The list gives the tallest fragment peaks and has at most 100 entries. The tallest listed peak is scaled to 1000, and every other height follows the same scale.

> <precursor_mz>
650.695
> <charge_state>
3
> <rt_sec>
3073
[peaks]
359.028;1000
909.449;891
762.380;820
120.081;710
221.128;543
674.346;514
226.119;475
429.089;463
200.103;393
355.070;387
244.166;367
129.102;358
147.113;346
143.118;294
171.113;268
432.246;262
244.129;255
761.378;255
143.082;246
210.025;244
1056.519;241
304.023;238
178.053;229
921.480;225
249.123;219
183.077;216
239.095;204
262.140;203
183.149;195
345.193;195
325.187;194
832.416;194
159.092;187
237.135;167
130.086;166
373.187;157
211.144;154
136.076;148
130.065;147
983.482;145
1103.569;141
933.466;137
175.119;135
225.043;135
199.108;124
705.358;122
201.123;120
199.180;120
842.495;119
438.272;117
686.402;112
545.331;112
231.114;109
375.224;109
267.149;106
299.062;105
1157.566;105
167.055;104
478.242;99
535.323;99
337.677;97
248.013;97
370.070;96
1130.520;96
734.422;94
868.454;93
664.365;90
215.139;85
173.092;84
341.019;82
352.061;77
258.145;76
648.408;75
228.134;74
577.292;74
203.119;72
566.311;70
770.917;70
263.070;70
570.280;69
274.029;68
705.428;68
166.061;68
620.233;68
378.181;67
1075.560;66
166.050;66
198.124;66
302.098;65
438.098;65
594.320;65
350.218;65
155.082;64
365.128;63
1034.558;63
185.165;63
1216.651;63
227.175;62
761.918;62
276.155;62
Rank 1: AQPLPQVLGLTASPGTGGASK - 99%
PTMs: none
Chemical formula: C85H144N24O28
Calculated monoisotopic mass: 1949.0582 Da
Intensity explained: 18%
Bonds covered: 10 of 20
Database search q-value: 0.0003
Protein: ATP-dependent RNA helicase DHX58 (DHX58, Q96C10)
Taxon: Homo sapiens
Order taken from the database: A1-Q2, P3-L4, P5-V7, G9-L10, G15-S20
Assignments: 129.102 is y1-H2O, 130.086 is y1-NH3, 147.113 is y1, 173.092 is y4-NH3++, 183.077 is b2-NH3, 200.103 is b2, 337.677 is y8++, 577.292 is y7, 674.346 is y8, 734.422 is b7, 761.378 is y9, 761.918 is y17-H2O++, 770.917 is y17++, 832.416 is y10, 933.466 is y11, 1103.569 is y13, 1216.651 is y14
Looks chimeric with: AATFFGC(+57.02)IGIDK [z=2] - 143.082 is b2, 244.129 is b3, 262.140 is y2, 375.224 is y3, 432.246 is y4, 545.331 is y5, 705.358 is y6, 762.380 is y7, 909.449 is y8, 1056.519 is y9, 1157.566 is y10

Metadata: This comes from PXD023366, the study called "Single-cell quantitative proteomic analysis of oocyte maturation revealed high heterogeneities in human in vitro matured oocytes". Material from Homo sapiens was analysed. Sample details: material: oocyte (single cell); time: metaphase II; treatment: in vitro maturation. The peptides result from digestion with trypsin. Acquisition: HCD on Q Exactive HF.